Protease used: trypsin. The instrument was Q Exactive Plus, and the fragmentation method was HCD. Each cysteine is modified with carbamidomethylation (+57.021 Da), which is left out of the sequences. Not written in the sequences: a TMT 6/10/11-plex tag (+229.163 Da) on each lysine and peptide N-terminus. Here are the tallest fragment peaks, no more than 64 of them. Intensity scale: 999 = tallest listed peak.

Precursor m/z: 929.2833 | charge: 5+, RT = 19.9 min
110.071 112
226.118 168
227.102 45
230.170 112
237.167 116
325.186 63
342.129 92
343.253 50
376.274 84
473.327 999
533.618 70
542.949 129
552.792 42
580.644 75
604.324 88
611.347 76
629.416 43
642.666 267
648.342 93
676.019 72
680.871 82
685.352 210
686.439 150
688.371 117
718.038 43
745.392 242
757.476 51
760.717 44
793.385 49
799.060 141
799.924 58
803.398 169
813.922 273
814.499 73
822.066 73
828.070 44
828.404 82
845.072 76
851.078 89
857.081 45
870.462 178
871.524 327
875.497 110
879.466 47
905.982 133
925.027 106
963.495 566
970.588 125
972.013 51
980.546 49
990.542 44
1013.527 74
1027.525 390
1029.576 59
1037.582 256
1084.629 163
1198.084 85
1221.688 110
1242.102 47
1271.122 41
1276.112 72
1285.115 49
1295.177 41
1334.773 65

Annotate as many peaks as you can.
[(473.33, "y2"), (963.50, "b13++"), (1027.53, "b14++"), (871.52, "y8"), (813.92, "b10++"), (642.67, "b13+++"), (1037.58, "y19++"), (745.39, "b9++"), (685.35, "b14+++"), (870.46, "b11++"), (803.40, "b5"), (226.12, "int QP"), (1084.63, "y10"), (686.44, "y5"), (799.06, "b17+++"), (905.98, "b12++"), (542.95, "b10+++"), (970.59, "y9"), (688.37, "b4"), (237.17, "y2++"), (230.17, "tag ion"), (110.07, "H immonium"), (1221.69, "y11"), (875.50, "y16++"), (925.03, "y17++"), (342.13, "int PED"), (604.32, "b12+++"), (1198.08, "b17++"), (376.27, "y1"), (680.87, "b8++"), (828.40, "b18+++ M+1"), (611.35, "y11++"), (580.64, "b11+++"), (814.50, "y7"), (1276.11, "b19-H2O++"), (1334.77, "y12"), (325.19, "int PQV"), (757.48, "y6"), (343.25, "b1"), (980.55, "y18-NH3++"), (1285.12, "b19++"), (227.10, "int PE"), (857.08, "b19+++"), (828.07, "b18+++"), (760.72, "b16+++"), (629.42, "y4"), (1295.18, "y24++")]

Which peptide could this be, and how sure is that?
IETDDAEKEHLADQPEDSSPQVNTTVLHNVGGAGGVPK (confidence 99%)